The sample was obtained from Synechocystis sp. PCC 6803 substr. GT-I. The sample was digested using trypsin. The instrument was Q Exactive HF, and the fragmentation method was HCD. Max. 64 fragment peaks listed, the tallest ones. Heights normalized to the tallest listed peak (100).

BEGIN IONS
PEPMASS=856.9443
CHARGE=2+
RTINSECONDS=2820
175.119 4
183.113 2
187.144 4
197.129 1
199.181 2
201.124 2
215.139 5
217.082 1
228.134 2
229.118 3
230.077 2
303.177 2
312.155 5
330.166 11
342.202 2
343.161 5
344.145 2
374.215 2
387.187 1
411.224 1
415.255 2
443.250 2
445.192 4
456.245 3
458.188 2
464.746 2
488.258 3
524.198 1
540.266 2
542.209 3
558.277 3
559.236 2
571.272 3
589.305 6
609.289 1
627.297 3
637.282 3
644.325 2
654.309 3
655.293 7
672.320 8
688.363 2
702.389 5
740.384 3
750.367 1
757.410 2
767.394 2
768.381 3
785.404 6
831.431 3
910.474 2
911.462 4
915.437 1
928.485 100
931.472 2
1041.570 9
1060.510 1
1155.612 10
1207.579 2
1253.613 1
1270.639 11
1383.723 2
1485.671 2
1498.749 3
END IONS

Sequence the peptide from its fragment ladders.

The precursor at m/z 856.9443 with charge 2+ has a neutral mass of 1711.874 Da.

The y-ion series, read from the C-terminus, with a start of 19.018 (water plus a proton):
y1 175.119: +156.101 = R
y2 303.177: +128.058 = Q
y3 374.215: +71.038 = A
y4 488.258: +114.043 = N
y5 589.305: +101.047 = T
y6 702.389: +113.084 = L/I
y7 831.431: +129.042 = E
y8 928.485: +97.054 = P
y9 1041.570: +113.085 = L/I
y10 1155.612: +114.042 = N
y11 1270.639: +115.027 = a mass that would fit D
y12 1383.723: +113.084 = L/I
y13 1498.749: +115.026 = D
The gap from the last y ion to the whole peptide (MH+) is 214.13, which corresponds to perhaps L/I + T (order unknown)

Reading the b ions from the N-terminus, with a proton (1.007) as the start:
b2 215.139: +214.132 = perhaps L/I + T (order unknown)
b3 330.166: +115.027 = D
b4 443.250: +113.084 = L/I
b5 558.277: +115.027 = a mass that would fit D
b6 672.320: +114.043 = N
b7 785.404: +113.084 = L/I

These steps get as far as (214.132 Da)DL(115.027 Da)NLPELTNAQR, leaving the gaps open. L is written for L/I.

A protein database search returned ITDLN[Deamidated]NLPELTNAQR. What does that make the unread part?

IT accounts for the 214.132 gap (calc. 214.132).
N[Deamidated] accounts for the 115.027 gap (calc. 115.027).
Whole peptide: calculated 1711.874 Da, measured 1711.874.

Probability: 99%
Assigned peaks: 175.119 y1; 303.177 y2; 374.215 y3; 488.258 y4; 589.305 y5; 702.389 y6; 831.431 y7; 928.485 y8; 464.746 y8^2; 1041.570 y9; 1155.612 y10; 1270.639 y11; 1383.723 y12; 1498.749 y13; 215.139 b2; 330.166 b3; 443.250 b4; 558.277 b5; 672.320 b6; 785.404 b7; 910.474 y8-18; 911.462 y8-17; 1253.613 y11-17; 197.129 b2-18; 312.155 b3-18; 540.266 b5-18; 654.309 b6-18; 655.293 b6-17; 767.394 b7-18; 768.381 b7-17; 187.144 a2; 415.255 a4; 644.325 a6; 757.410 a7; 201.124 internal DL-28; 217.082 internal TD; 228.134 internal NL; 229.118 internal DL; 230.077 internal N[Deamidated]N; 343.161 internal LN[Deamidated]N; 344.145 internal DLN[Deamidated]; 445.192 internal TDLN[Deamidated]; 456.245 internal LN[Deamidated]NL; 458.188 internal DLN[Deamidated]N